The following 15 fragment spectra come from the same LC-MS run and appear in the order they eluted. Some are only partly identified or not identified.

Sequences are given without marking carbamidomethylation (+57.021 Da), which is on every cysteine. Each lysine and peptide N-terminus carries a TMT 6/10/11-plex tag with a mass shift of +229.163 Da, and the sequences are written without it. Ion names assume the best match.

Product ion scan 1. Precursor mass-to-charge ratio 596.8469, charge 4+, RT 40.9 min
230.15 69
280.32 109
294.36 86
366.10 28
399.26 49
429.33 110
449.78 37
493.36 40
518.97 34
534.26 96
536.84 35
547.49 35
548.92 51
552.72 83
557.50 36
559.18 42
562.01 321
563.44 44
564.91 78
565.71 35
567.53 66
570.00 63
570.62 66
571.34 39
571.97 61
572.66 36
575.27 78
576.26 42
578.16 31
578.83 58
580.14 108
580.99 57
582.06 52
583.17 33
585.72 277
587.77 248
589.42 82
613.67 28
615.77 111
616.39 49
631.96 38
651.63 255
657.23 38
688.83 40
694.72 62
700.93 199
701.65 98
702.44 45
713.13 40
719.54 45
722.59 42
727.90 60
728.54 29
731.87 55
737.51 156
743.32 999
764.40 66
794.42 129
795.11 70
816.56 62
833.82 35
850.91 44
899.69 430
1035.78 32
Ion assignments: y6 701.65, y7 2+ +R 429.33, y10 2+ +APQ(+0.98) 578.16, y11 2+ +A 613.67, y12 2+ +S 657.23, y15 2+ +TSS 794.42, y17 2+ +PL 899.69, b1 +K 587.77, b1 2+ 294.36, b9 2+ 651.63, y16-H2O 3+ or b12 3+ 562.01
First choice: KPLTSSSAAPQ(+0.98)RPISTQR - moderate or KPLTSSSAAPQRPISTQ(+0.98)R - very weak
Too few site-determining ions to place the modification firmly.

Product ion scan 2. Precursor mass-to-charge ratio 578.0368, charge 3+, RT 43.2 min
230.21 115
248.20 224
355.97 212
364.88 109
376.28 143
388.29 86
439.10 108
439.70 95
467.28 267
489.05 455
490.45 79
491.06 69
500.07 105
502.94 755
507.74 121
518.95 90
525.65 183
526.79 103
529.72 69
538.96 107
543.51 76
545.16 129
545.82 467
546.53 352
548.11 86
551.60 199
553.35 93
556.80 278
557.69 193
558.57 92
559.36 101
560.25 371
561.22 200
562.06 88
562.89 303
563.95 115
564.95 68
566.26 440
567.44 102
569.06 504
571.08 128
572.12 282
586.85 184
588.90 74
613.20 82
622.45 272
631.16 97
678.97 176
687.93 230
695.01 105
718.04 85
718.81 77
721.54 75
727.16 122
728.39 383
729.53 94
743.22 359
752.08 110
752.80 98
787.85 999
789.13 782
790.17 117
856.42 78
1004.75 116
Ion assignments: y1 +K 376.28, y2 +I 489.05, y3 +A 560.25, y4 +A 631.16, y5 +P 728.39, y5 2+ 364.88, y7 +GA 856.42, b3 2+ +KTS 388.29, b5 2+ +TG 467.28, b6 2+ +A 502.94, b7 2+ +P 551.60, b8 2+ +A 586.85, b9 2+ +A 622.45, b10 2+ +I 678.97, a1 559.36, p-H2O 3+ 572.12, y5 M+1 729.53
First choice: KTSTGAPAAIK - very strong

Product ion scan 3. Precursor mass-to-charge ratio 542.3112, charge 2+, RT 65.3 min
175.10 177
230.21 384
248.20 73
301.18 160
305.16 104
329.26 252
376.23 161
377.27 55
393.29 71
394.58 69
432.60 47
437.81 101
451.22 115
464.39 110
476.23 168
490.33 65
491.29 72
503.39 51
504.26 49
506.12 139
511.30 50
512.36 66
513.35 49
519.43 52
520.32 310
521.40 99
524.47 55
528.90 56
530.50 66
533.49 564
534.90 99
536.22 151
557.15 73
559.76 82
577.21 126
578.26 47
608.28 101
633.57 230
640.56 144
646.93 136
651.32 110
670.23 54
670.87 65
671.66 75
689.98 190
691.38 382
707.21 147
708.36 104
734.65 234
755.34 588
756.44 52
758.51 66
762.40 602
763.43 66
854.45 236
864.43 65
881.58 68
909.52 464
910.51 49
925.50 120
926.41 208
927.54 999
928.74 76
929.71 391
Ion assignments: y1 +R 175.10, y3 +AF 393.29, y5 +TN 608.28, y6 +F 755.34, b1 +V 329.26, b2 +F 476.23, b3 +T 577.21, b4 +N 691.38, b5 +A 762.40, b6 +F 909.52, y3-NH3 376.23, a1 301.18, a6 881.58, p-H2O 2+ 533.49, y3-NH3 M+1 377.27, b3 M+1 578.26, y6 M+1 756.44, b5 M+1 763.43, b6 M+1 910.51
First choice: VFTNAFR - very strong

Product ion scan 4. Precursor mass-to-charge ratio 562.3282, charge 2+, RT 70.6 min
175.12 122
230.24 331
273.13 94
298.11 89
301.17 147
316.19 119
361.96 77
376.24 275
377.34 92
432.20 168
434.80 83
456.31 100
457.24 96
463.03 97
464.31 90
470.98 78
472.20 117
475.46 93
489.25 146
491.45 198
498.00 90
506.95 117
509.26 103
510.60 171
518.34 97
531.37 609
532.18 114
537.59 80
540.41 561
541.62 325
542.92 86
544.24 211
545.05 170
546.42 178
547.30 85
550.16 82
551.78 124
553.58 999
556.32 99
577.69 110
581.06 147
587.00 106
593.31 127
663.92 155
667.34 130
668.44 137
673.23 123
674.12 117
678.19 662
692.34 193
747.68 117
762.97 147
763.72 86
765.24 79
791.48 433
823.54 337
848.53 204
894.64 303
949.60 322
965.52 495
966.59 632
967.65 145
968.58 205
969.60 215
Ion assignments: y1 +R 175.12, y5 593.31, y6 +V 692.34, y7 +M 823.54, b1 +A 301.17, b2 +M 432.20, b3 +V 531.37, b4 +F 678.19, b5 +L 791.48, b6 +G 848.53, b7 +T 949.60, y3-NH3 316.19, a1 273.13, p-H2O 2+ 553.58, b3 M+1 532.18
First choice: AMVFLGTR - very strong

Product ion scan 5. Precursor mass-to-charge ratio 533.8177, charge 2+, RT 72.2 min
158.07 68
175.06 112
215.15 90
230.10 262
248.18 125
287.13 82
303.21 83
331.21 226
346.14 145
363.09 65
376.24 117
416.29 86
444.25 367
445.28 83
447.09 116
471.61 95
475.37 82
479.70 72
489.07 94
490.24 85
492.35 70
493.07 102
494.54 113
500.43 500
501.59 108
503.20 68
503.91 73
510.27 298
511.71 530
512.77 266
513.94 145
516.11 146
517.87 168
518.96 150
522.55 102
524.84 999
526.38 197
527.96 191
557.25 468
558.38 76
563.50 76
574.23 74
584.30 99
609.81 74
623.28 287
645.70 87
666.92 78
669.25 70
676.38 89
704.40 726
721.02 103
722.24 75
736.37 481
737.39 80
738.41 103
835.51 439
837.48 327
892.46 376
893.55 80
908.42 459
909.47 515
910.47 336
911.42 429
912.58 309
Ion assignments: y1 +R 175.06, y3 +MG 363.09, y4 +F 510.27, y5 +I 623.28, y6 +I 736.37, b1 +T 331.21, b2 +I 444.25, b3 +I 557.25, b4 +F 704.40, b5 +M 835.51, b6 +G 892.46, y1-NH3 158.07, y3-NH3 346.14, a1 303.21, a2 416.29, a4 676.38, p-H2O 2+ 524.84, b2 M+1 445.28, b3 M+1 558.38, y6 M+1 737.39, b6 M+1 893.55
First choice: TIIFMGR - very strong

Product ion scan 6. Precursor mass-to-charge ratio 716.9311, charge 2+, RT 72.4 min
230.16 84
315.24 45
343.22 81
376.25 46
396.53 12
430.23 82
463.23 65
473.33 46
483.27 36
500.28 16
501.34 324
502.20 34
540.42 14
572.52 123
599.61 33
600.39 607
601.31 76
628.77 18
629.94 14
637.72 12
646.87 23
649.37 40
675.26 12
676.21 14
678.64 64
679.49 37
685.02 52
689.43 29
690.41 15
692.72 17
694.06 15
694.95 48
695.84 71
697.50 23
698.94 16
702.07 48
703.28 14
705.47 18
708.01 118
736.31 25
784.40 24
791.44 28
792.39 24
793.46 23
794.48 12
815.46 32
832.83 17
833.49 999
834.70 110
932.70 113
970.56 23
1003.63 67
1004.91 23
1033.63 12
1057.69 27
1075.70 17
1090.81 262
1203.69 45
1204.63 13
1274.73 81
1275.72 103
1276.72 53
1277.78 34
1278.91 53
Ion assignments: y1 +K 376.25, y2 +S 463.23, y3 +W 649.37, y4 +S 736.31, y5 +P 833.49, y6 +V 932.70, y7 +A 1003.63, b1 +I 343.22, b2 +S 430.23, b3 +A 501.34, b4 +V 600.39, b5 +P 697.50, b6 +S 784.40, b7 +W 970.56, b8 +S 1057.69, y5-H2O 815.46, b3-H2O 483.27, a1 315.24, a3 473.33, p-H2O 2+ 708.01, b3 M+1 502.20, b4 M+1 601.31
First choice: ISAVPSWSK - very strong

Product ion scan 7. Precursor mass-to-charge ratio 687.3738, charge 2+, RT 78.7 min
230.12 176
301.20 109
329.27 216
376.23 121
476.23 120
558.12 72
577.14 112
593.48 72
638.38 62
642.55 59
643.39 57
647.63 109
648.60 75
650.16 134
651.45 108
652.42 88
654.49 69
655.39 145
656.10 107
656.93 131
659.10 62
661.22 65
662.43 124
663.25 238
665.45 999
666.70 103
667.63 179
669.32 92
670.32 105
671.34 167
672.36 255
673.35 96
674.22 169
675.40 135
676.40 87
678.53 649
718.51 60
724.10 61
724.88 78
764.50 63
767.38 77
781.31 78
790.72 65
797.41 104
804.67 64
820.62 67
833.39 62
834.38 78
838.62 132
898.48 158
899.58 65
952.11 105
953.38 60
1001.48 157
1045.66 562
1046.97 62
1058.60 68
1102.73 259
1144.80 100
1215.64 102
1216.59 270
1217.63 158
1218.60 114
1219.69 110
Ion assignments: y5 593.48, y6 +G 650.16, y7 +F 797.41, y8 +T 898.48, y9 +F 1045.66, b1 +V 329.27, b2 +F 476.23, b3 +T 577.14, b5 +FG 781.31, b6 +G 838.62, b7 +Y 1001.48, b8 +T 1102.73, b6-H2O 820.62, a1 301.20, p-H2O 2+ 678.53, y8 M+1 899.58
First choice: VFTFGGYTPR - very strong

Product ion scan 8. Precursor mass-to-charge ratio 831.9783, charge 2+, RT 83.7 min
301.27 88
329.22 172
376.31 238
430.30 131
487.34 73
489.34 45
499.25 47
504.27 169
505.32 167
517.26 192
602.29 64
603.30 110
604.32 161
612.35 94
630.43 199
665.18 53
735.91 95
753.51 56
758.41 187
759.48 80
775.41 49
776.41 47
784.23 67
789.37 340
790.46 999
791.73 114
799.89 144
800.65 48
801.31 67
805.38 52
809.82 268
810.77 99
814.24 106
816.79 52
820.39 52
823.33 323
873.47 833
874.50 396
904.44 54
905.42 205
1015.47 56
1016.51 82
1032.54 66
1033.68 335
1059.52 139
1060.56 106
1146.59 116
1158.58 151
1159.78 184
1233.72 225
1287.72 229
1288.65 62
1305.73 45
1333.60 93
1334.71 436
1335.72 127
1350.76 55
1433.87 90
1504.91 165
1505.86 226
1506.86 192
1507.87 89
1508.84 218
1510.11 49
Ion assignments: y1 +K 376.31, y2 +Q(+0.98) 505.32, y3 +V 604.32, y4 +W 790.46, y5 +D 905.42, y6 +Q 1033.68, y7 +I 1146.59, y8 +S 1233.72, y9 +T 1334.71, b1 +V 329.22, b2 +T 430.30, b4 +SI 630.43, b5 +Q 758.41, b6 +D 873.47, b7 +W 1059.52, b8 +V 1158.58, b9 +Q(+0.98) 1287.72, y2-H2O 487.34, y6-H2O 1015.47, y6-NH3 1016.51, b3-H2O 499.25, b4-H2O 612.35, a1 301.27, a3 489.34, a4 602.29, b3 or y6 2+ 517.26, p-H2O 2+ 823.33, b5 M+1 759.48, b6 M+1 874.50, b7 M+1 1060.56, b9 M+1 1288.65, y9 M+1 1335.72
First choice: VTSIQDWVQ(+0.98)K - strong

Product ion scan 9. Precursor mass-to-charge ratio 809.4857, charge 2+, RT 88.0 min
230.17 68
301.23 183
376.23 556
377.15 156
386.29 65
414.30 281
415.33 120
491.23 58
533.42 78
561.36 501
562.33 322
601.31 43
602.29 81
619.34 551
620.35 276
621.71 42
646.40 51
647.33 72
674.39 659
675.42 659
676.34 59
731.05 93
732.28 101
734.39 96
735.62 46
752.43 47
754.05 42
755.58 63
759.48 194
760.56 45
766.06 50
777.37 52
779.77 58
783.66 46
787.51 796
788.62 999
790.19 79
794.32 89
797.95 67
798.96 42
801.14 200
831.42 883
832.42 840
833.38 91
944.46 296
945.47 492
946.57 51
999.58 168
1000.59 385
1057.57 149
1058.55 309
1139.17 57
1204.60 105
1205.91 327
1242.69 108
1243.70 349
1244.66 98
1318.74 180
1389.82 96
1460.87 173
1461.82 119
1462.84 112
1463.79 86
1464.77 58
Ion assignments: y1 +K 376.23, y2 +D 491.23, y3 +Q 619.34, y4 +D 734.39, y5 +P 831.42, y6 +L 944.46, y7 +I 1057.57, y8 +F 1204.60, b1 +A 301.23, b2 +L 414.30, b3 +F 561.36, b4 +I 674.39, b5 +L 787.51, b7 +PD 999.58, b9 +QD 1242.69, y3-H2O 601.31, y3-NH3 602.29, a2 386.29, a3 533.42, a4 646.40, a5 759.48, y1 M+1 377.15, y3 M+1 620.35
First choice: ALFILPDQDK - very strong

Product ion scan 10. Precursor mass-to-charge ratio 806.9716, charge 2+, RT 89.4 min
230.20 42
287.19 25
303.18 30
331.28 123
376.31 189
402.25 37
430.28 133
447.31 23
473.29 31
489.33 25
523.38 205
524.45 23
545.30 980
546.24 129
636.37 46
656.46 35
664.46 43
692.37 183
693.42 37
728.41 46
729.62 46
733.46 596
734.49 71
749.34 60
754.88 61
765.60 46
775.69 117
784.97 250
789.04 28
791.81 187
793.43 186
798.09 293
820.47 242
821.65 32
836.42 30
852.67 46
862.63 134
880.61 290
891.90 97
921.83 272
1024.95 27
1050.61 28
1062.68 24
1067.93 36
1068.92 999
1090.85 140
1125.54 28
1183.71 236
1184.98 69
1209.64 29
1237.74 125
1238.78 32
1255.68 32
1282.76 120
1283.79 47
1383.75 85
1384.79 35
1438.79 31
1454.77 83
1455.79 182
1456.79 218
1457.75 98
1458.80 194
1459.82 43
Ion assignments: y1 +K 376.31, y2 +F 523.38, y3 +L 636.37, y4 +P 733.46, y5 +S 820.47, y8 +DFT 1183.71, y9 +V 1282.76, b1 +T 331.28, b2 +V 430.28, b3 +D 545.30, b4 +F 692.37, b5 +T 793.43, b6 +S 880.61, b9 +PLF 1237.74, y7-H2O 1050.61, b6-H2O 862.63, a1 303.18, a4 664.46, a8 1062.68, a9 1209.64, p-H2O 2+ 798.09, y2 M+1 524.45, b3 M+1 546.24, b4 M+1 693.42, y4 M+1 734.49, y5 M+1 821.65, b9 M+1 1238.78, y9 M+1 1283.79
First choice: TVDFTSPLFK - very strong

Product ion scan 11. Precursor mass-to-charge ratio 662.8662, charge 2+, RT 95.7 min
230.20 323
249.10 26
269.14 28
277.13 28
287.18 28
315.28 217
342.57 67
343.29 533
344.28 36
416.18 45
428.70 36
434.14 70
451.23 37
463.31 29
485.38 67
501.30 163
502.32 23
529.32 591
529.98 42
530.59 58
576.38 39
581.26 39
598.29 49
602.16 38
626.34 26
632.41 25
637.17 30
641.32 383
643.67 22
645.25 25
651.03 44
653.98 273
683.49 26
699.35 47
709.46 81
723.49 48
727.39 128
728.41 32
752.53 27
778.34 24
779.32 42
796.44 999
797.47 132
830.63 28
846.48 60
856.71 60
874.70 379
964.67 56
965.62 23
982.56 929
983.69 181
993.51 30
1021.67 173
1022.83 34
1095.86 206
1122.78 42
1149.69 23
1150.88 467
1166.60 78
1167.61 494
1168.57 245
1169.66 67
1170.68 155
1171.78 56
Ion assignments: y3 +FER 451.23, y5 +TF 699.35, y6 +P 796.44, y7 +W 982.56, b1 +L 343.29, b2 +W 529.32, b3 +P 626.34, b4 +T 727.39, b5 +F 874.70, b6 +F 1021.67, b7 +E 1150.88, y2-NH3 287.18, y4-NH3 581.26, y7-H2O 964.67, b4-H2O 709.46, a1 315.28, a2 501.30, p-H2O 2+ 653.98, b4 M+1 728.41, y6 M+1 797.47, y7 M+1 983.69, b6 M+1 1022.83
First choice: LWPTFFER - very strong

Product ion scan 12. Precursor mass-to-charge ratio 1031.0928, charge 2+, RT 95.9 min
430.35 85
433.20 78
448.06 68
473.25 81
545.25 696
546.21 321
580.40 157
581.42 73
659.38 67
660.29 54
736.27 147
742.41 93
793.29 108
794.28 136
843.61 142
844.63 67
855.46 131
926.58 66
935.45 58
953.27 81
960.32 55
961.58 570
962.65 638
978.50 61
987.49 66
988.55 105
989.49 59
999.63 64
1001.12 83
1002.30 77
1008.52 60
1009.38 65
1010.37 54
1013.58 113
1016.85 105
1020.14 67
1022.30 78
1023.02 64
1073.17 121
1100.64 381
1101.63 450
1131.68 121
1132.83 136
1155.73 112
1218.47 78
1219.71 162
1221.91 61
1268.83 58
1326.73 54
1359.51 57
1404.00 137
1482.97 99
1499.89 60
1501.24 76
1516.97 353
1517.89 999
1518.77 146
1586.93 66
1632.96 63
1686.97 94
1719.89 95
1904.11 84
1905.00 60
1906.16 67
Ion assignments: y2 +GK 433.20, y3 +F 580.40, y7 961.58, y9 +GL 1131.68, y13 1516.97, b2 +LS 430.35, b3 +N(+0.98) 545.25, b4 +N 659.38, b6 +AL 843.61, b8 +SG 987.49, b9 +L 1100.64, y13-NH3 1499.89, p-H2O 2+ 1022.30, b3 M+1 546.21, y3 M+1 581.42, b6 M+1 844.63
First choice: LSN(+0.98)NALSGLPQGVFGK - strong or LSNN(+0.98)ALSGLPQGVFGK - very weak
Too few site-determining ions to place the modification firmly.

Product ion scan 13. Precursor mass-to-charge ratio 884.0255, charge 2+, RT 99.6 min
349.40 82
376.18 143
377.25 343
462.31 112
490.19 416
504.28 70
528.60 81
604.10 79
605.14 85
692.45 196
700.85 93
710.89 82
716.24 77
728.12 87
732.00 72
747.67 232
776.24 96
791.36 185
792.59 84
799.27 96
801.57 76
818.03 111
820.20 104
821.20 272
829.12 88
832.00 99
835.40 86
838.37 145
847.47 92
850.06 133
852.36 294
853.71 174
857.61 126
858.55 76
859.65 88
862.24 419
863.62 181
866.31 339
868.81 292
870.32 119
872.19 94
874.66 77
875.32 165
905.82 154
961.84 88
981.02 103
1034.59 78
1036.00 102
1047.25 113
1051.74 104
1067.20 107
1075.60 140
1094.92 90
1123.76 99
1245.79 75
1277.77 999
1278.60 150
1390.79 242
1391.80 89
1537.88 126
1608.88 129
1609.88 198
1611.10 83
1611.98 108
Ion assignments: y1 +K 376.18, y2 +Q 504.28, y3 +T 605.14, y4 +S 692.45, y5 +V 791.36, y7 +FL 1051.74, y9 +PE 1277.77, y10 +L 1390.79, b1 +F 377.25, b2 +L 490.19, b4 +PE 716.24, b5 +F 863.62, b7 +LV 1075.60, y7-NH3 1034.59, b9-H2O 1245.79, a1 349.40, a2 462.31, p-H2O 2+ 875.32, y9 M+1 1278.60
First choice: FLPEFLVSTQK - very strong

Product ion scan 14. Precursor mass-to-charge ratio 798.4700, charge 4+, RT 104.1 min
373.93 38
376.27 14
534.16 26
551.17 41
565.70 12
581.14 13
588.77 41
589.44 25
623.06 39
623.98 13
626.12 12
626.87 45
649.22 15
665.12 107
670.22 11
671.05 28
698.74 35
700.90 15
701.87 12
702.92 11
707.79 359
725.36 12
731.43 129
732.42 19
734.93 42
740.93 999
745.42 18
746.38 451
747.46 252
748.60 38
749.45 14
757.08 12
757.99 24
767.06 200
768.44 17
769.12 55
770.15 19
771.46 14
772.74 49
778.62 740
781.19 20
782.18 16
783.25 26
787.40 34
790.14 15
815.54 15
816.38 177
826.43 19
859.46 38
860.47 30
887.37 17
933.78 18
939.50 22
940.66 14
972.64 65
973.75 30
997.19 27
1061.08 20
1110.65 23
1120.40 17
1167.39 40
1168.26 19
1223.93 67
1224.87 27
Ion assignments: y3 +SAK 534.16, y5 +PD 746.38, y6 +I 859.46, y7 +L 972.64, b7 2+ 623.06, b14 3+ 665.12, b15 3+ +Q 707.79, b16 3+ +V 740.93, b17 3+ +L 778.62, y5 M+1 747.46, y7 M+1 973.75
First choice: KDIVTNN(+0.98)GVIHLIDQVLIPDSAK - moderate or KDIVTN(+0.98)NGVIHLIDQVLIPDSAK - very weak
Too few site-determining ions to place the modification firmly.

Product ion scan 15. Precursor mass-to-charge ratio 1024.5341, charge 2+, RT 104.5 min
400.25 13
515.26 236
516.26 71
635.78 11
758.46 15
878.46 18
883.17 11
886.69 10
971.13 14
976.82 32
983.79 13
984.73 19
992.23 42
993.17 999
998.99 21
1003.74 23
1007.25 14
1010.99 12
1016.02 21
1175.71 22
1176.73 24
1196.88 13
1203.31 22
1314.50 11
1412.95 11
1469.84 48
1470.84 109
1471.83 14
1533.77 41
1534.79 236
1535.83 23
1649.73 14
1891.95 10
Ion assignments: y7 758.46, b2 +LG 400.25, b3 or y5 515.26
First choice: LGN(+0.98)GVQCLAM(+15.99)GWGLLGR - weak or LGNGVQ(+0.98)CLAM(+15.99)GWGLLGR - very weak
Too few site-determining ions to place the modification firmly.

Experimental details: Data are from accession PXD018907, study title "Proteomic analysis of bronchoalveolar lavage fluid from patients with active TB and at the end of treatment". Sample: Homo sapiens. Recorded for this sample: material: bronchoalveolar lavage fluid supernatant; mixed groups: active TB pretreatment and end of treatment in one TMT set; extract: albumin and IgG depleted, C18 StageTip fractionated peptides; fraction: fraction 8. Protein cleavage by trypsin. Fragment spectra were generated by CID and measured on Orbitrap Fusion Lumos. MS2 resolution: low (0.5 m/z tolerance).